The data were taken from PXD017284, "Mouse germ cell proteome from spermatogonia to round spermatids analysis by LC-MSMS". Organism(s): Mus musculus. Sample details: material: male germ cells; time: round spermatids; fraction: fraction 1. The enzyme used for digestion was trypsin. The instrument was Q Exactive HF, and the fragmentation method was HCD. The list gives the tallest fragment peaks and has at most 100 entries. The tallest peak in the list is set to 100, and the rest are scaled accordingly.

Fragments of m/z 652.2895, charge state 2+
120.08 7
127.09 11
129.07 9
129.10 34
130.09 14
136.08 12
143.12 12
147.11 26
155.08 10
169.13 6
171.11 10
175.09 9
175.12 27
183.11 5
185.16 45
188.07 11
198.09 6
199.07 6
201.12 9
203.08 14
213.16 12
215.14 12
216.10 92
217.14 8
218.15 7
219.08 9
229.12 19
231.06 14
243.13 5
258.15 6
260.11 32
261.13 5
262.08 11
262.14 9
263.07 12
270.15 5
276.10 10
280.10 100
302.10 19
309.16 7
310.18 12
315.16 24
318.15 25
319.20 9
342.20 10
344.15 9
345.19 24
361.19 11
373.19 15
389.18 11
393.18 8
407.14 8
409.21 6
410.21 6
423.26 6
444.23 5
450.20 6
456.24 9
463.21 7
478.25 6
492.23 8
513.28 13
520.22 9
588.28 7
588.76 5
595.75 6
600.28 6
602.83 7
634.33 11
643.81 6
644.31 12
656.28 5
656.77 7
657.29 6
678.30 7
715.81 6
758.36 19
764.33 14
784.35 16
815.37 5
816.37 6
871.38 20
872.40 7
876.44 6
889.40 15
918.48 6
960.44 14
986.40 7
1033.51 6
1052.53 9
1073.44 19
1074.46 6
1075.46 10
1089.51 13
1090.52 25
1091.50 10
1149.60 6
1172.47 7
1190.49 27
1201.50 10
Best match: IN[Deamidated]DAMNMGHTAK
Posterior probability: 0.99
Modified residues: deamidation on N2
Elemental formula: C52H86N16O19S2
Monoisotopic mass: 1302.5697 Da
Error: -4.0 ppm
Intensity explained: 21%
Bonds covered: 10 of 11
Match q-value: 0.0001
Neutral mass: 1302.564 Da
Residues the ladder does not order: G8-H9
Ion assignments:
  129.10 y1-H2O
  130.09 y1-NH3
  147.11 y1
  201.12 a2
  218.15 y2
  229.12 b2
  319.20 y3
  344.15 b3
  513.28 y5
  595.75 y11++
  644.31 y6
  758.36 y7
  871.38 y8-H2O
  889.40 y8
  960.44 y9
  1075.46 y10
  1172.47 y11-H2O
  1190.49 y11